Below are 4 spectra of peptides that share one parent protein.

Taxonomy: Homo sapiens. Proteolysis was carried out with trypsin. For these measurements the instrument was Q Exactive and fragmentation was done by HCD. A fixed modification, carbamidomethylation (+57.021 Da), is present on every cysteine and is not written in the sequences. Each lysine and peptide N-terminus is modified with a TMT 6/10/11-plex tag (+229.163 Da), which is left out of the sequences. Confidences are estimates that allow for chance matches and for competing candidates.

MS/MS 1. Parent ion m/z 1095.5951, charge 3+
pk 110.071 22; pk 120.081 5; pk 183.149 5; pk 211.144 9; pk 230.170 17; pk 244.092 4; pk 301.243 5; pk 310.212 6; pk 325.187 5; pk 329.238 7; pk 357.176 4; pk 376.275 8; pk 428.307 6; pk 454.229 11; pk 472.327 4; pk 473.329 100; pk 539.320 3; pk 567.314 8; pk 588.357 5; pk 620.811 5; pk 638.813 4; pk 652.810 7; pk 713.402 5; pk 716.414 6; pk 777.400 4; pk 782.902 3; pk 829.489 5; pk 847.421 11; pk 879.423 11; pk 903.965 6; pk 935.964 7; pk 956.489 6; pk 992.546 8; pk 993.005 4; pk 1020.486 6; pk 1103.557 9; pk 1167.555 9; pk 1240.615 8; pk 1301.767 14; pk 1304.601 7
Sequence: VVSM[+15.9949]DENFHPLNELIPLVYIQDPK
How sure: very strong
Ion assignments:
- y1, 376.275
- y2, 473.329
- y3, 588.357
- y4, 716.414
- y9, 1301.767
- b1, 329.238
- b2, 428.307
- b5, 777.400
- b7, 1020.486
- b8, 1167.555
- b9 2+, 652.810
- b13 2+, 879.423
- b14 2+, 935.964
- b5-CH4SO, 713.402
- b7-CH4SO, 956.489
- b8-CH4SO, 1103.557
- b9-CH4SO, 1240.615
- a1, 301.243
- int(PL-CO), 183.149
- int(PL), 211.144
- int(EN), 244.092
- int(PLV), 310.212
- int(PLN), 325.187
- int(LNE), 357.176
- int(PLNE), 454.229
- int(PLNEL), 567.314
- immonium H, 110.071
- immonium F, 120.081
- tag ion, 230.170

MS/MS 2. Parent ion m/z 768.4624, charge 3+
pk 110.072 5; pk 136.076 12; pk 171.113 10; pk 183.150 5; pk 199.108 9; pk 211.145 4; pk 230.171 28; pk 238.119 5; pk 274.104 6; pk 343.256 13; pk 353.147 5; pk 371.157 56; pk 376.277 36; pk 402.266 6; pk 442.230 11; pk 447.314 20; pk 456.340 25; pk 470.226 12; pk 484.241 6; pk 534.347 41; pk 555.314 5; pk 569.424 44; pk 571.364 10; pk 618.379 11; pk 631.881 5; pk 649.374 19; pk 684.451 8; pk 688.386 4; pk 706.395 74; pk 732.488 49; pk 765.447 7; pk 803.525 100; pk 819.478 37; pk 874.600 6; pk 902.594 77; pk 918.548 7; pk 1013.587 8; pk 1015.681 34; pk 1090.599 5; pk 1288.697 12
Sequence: LLIYAVLPTGDVIGDSAK
How sure: very strong
Ion assignments:
- y1, 376.277
- y2, 447.314
- y3, 534.347
- y4, 649.374
- y5, 706.395
- y6, 819.478
- y7, 918.548
- y9, 1090.599
- y11, 1288.697
- b1, 343.256
- b2, 456.340
- b3, 569.424
- b4, 732.488
- b5, 803.525
- b6, 902.594
- b7, 1015.681
- y5-H2O, 688.386
- a6, 874.600
- int(AV), 171.113
- int(LP-CO), 183.150
- int(PT), 199.108
- int(LP), 211.145
- int(TGD), 274.104
- int(PTGD), 371.157
- int(PTGDV), 470.226
- immonium Y, 136.076
- tag ion, 230.171

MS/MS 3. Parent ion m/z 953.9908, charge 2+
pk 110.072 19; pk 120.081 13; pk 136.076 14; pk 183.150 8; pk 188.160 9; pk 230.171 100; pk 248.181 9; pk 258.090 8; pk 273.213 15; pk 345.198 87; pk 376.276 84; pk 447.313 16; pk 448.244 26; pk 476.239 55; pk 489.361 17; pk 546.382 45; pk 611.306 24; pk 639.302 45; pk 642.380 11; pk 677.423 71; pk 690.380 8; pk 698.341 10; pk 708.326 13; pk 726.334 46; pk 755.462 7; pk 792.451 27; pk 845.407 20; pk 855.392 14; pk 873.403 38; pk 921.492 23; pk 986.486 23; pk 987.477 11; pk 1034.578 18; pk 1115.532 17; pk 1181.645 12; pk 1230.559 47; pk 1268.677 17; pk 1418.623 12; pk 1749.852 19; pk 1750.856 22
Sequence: DMYSFLEDMGLK
How sure: very strong
Ion assignments:
- y1, 376.276
- y2, 489.361
- y3, 546.382
- y4, 677.423
- y5, 792.451
- y6, 921.492
- y7, 1034.578
- y8, 1181.645
- y9, 1268.677
- b1, 345.198
- b2, 476.239
- b3, 639.302
- b4, 726.334
- b5, 873.403
- b6, 986.486
- b7, 1115.532
- b8, 1230.559
- b10, 1418.623
- b4-H2O, 708.326
- b5-H2O, 855.392
- a2, 448.244
- a3, 611.306
- a4, 698.341
- a5, 845.407
- immonium F, 120.081
- immonium Y, 136.076
- tag ion, 230.171

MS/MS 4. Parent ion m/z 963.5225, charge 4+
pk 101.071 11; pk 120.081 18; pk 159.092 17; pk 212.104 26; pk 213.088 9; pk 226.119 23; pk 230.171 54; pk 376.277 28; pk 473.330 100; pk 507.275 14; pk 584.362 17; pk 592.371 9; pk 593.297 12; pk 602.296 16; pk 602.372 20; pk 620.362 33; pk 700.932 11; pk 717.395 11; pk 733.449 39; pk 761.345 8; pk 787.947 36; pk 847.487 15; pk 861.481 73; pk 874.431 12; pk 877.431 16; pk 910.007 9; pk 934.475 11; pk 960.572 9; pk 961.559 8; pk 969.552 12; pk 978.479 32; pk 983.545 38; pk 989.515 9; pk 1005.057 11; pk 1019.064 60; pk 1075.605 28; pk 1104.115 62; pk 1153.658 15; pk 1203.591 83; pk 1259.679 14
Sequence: YNILPEKEEFPFALGVQTLPQTCDEPK
How sure: very strong
Ion assignments:
- y1, 376.277
- y2, 473.330
- y3, 602.372
- y4, 717.395
- y5, 877.431
- y6, 978.479
- y8, 1203.591
- y8 2+, 602.296
- b2, 507.275
- b3, 620.362
- b4, 733.449
- b9 2+, 787.947
- b10 2+, 861.481
- b11 2+, 910.007
- b12 2+, 983.545
- b13 2+, 1019.064
- b14 2+, 1075.605
- b15 2+, 1104.115
- b16 2+, 1153.658
- y3-H2O, 584.362
- y8-H2O 2+, 593.297
- b18-NH3 2+, 1259.679
- a3, 592.371
- int(PQ), 226.119
- int(PEKEEF), 989.515
- immonium Q, 101.071
- immonium F, 120.081
- tag ion, 230.171

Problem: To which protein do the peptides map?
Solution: Alpha-2-macroglobulin (A2M, P01023).

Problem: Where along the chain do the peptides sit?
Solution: VVSMDENFHPLNELIPLVYIQDPK (148-171), LLIYAVLPTGDVIGDSAK (540-557), DMYSFLEDMGLK (665-676), YNILPEKEEFPFALGVQTLPQTCDEPK (1330-1356).

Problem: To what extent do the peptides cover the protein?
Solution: 81 of 1474 residues covered (5%).